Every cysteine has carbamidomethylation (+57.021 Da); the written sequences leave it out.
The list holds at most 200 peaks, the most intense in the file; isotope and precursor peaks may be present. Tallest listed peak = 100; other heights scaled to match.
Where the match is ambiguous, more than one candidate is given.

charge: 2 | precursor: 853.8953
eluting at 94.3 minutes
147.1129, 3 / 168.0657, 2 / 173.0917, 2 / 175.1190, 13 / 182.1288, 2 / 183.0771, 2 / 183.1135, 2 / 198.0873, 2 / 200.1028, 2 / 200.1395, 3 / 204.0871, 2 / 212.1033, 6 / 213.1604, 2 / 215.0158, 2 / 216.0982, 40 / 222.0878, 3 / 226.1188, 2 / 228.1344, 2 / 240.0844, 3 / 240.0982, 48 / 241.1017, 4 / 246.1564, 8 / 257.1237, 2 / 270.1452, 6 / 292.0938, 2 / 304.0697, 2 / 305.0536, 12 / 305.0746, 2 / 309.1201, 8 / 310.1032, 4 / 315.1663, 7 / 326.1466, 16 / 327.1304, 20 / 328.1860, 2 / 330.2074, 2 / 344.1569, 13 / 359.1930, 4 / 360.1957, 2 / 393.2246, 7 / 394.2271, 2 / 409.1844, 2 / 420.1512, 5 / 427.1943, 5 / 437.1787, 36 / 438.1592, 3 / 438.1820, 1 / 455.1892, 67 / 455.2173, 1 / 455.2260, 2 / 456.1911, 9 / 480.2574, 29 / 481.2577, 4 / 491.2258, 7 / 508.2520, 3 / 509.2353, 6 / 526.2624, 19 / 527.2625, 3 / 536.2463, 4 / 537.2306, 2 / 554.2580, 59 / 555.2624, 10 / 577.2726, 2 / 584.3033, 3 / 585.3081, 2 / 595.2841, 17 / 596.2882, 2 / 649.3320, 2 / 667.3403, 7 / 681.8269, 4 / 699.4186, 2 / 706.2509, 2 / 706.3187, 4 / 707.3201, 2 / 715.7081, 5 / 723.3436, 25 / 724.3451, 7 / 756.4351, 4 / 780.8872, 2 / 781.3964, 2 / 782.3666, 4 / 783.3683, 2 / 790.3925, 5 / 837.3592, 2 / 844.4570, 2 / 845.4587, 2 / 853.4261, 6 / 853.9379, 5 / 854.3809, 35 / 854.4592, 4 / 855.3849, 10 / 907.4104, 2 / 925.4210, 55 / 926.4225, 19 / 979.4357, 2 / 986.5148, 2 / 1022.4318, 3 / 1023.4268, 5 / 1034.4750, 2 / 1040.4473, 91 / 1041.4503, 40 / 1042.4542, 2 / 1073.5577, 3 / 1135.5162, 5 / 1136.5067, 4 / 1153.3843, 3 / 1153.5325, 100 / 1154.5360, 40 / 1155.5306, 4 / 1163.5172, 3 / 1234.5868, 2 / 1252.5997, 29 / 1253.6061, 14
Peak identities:
ion	m/z
y(1) +R	175.1190
y(2) +A	246.1564
y(3) +F	393.2246
y(4) +S	480.2574
y(5) +D	595.2841
y(6) +Q	723.3436
y(8) +AM	925.4210
y(9) +D	1040.4473
y(10) +L	1153.5325
y(10)++	577.2726
y(11) +V	1252.5997
b(2) +(pyro)-QQ	240.0982
b(3) +S	327.1304
b(4) +Q	455.1892
b(5) +V	554.2580
b(6) +L	667.3403
b(7) +D	782.3666
y(6)-NH3	706.3187
y(7)-NH3	837.3592
y(8)-H2O	907.4104
y(9)-H2O	1022.4318
y(9)-NH3	1023.4268
y(10)-H2O	1135.5162
y(11)-H2O	1234.5868
y(12)-H2O++	681.8269
b(2)-H2O	222.0878
b(3)-H2O	309.1201
b(3)-NH3	310.1032
b(4)-H2O	437.1787
b(4)-NH3	438.1592
b(5)-H2O	536.2463
b(5)-NH3	537.2306
b(6)-H2O	649.3320
a(2)	212.1033
a(4)	427.1943
a(5)	526.2624
internal QS-H2O	198.0873
internal QV-CO	200.1395
internal VL	213.1604
internal QS	216.0982
internal QV	228.1344
internal SQV	315.1663
internal QSQ-H2O	326.1466
internal VLD	328.1860
internal QSQ	344.1569
b(2) 13C	241.1017
y(3) 13C	394.2271
b(4)-H2O 13C	438.1820
b(4) 13C	456.1911
y(4) 13C	481.2577
a(5) 13C	527.2625
b(5) 13C	555.2624
y(5) 13C	596.2882
y(6)-NH3 13C	707.3201
y(6) 13C	724.3451
b(7) 13C	783.3683
y(8) 13C	926.4225
y(9) 13C	1041.4503
y(9) 13C2	1042.4542
y(10) 13C	1154.5360
y(10) 13C2	1155.5306
y(11) 13C	1253.6061
Candidate peptides: {"(pyro)-QQSQVLDAMQDSFAR": 0.99}
Modifications: cyclisation to pyroglutamate on the N-terminus; Theoretical neutral mass: 1705.7730 Da; Matched intensity: 83%; Bond coverage: 12 of 14; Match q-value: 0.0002; Protein match: Clusterin (Clu, Q06890); Protein positions: 167-181; Observed mass: 1705.776 Da; Residues whose order the peaks leave open: Q1-Q2, A8-M9

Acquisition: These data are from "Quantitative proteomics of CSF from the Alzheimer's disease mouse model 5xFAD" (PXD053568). Sample: Mus musculus. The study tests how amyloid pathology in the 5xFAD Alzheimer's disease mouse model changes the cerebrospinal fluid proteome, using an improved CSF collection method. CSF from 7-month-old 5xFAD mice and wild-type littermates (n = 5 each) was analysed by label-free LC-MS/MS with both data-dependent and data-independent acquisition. Sample details: material: cerebrospinal fluid. Peptides were generated by digestion with trypsin. Instrument: Q Exactive HF; fragmentation: HCD.